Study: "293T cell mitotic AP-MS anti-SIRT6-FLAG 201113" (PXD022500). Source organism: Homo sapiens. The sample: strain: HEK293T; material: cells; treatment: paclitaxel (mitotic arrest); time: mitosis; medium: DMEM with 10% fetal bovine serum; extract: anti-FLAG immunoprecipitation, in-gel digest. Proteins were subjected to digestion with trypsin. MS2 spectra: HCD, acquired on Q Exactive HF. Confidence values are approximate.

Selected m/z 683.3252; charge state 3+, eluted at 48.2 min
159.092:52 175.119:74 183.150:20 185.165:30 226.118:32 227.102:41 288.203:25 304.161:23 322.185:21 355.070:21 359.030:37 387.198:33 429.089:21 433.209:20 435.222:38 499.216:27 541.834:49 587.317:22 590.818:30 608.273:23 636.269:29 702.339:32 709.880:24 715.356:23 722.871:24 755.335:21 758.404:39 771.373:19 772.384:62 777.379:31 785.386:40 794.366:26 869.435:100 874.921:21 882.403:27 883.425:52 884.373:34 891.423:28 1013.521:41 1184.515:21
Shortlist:
1) DKLAELH(cam)GNMFVEEC(cam)AK (confidence 0.20)
2) DKLAE(cam)LHGNMFVEEC(cam)AK (confidence 0.05)
The fragments leave the site open.
Observed mass: 2046.954 Da
Fragment annotation (first sequence): b2-H2O 226.118 | b2-NH3 227.102 | y5 636.269 | b13 2+ 771.373 | y7 882.403 | y10 1184.515